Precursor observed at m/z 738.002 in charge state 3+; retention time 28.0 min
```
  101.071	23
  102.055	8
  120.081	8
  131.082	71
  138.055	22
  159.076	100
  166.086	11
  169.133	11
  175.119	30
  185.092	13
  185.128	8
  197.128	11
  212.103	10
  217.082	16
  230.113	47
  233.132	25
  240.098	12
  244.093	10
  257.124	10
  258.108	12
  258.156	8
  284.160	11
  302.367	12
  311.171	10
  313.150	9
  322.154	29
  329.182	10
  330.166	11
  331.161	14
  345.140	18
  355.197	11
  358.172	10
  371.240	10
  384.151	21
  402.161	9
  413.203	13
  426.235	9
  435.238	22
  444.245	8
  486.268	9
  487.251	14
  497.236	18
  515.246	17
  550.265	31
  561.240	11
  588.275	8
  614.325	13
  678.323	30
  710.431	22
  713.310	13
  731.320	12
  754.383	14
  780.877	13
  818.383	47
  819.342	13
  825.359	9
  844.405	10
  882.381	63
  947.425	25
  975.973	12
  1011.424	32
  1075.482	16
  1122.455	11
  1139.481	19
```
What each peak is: y1 (175.119); y2 (322.154); y3 (435.238); y4 (550.265); y5 (678.323); y6 (825.359); y7 (882.381); y8 (1011.424); y9 (1139.481); b2 (159.076); b3 (230.113); b4 (345.140); b5 (402.161); b6 (515.246); b8 (731.320); b9 (844.405); y2-64 (258.156); y3-64 (371.240); y4-64 (486.268); y5-64 (614.325); y7-64 (818.383); y8-64 (947.425); y9-64 (1075.482); y9-17 (1122.455); y9-18^2 (561.240); b3-18 (212.103); b5-18 (384.151); b6-18 (497.236); b8-18 (713.310); a2 (131.082); a6 (487.251); internal SE (217.082); internal QE-18 (240.098); internal QD (244.093); internal QQ (257.124); internal QE (258.108); internal LSE (330.166); internal TQQ (358.172); immonium Q (101.071); immonium E (102.055)
Best hit: SAADGLSELTQQEGM[+15.9949]QDIM[+15.9949]R (very high)
Modifications: oxidation on M15 and oxidation on M19
Monoisotopic mass: 2210.9784 Da
Intensity explained: 75%
Cleavages seen: 16 of 19
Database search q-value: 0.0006
Measured neutral mass: 2210.984 Da
Order not fixed by the main ion series: S1-A2, S7-E8, T10-Q11

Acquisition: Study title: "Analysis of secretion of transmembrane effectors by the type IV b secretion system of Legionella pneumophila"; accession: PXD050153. Source species: Legionella pneumophila. Digest: trypsin. The peptide ions were fragmented by HCD; the mass spectrometer was Q Exactive.